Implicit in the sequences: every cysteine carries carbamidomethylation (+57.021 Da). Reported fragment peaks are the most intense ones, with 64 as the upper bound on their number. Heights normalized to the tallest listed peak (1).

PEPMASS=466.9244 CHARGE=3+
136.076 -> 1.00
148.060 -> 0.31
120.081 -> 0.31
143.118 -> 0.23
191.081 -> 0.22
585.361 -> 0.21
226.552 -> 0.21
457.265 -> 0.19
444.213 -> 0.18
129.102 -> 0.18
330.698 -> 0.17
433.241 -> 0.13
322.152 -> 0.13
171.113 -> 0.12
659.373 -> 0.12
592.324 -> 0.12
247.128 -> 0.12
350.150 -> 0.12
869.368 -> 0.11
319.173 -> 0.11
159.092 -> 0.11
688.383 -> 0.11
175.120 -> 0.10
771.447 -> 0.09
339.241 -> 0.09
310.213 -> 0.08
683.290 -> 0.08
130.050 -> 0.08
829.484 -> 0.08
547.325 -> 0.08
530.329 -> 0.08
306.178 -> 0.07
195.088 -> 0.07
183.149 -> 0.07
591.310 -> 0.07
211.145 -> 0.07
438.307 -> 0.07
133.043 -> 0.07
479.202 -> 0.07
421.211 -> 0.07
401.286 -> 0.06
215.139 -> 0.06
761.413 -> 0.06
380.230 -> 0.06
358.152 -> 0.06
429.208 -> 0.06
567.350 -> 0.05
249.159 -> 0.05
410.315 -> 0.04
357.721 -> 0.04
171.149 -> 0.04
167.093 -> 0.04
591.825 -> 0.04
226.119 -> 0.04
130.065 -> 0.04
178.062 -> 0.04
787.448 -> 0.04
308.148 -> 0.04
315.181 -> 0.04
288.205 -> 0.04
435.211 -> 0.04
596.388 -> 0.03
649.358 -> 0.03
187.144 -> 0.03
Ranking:
1. TPQDKGIEELLR 0.90
Modifications: none | Molecular formula: C60H103N17O21 | Cleavages seen: 7 of 11 | Source protein: HD domain-containing protein (CBS1_01280, A0AAE5XAD1) | Position in protein: 70-81 | Organism: Fervidobacterium changbaicum | Peptide ends: one end was not made by the enzyme | Residues whose order the peaks leave open: P2-K5, G6-I7
Interpreted peaks:
  175.12 y1 +R
  288.21 y2 +L
  401.29 y3 +L
  530.33 y4 +E
  659.37 y5 +E
  829.48 y7 +GI
  649.36 y11++
  433.24 y11+++
  591.83 y10-H2O++
  592.32 y10-NH3++
  171.11 a2

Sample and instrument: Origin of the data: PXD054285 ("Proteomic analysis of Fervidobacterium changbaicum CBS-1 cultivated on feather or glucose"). The material is from Fervidobacterium changbaicum. Experimental condition: strain: CBS-1; genome: CP026721. Peptides were produced with trypsin as the protease. The data come from Orbitrap Exploris 480.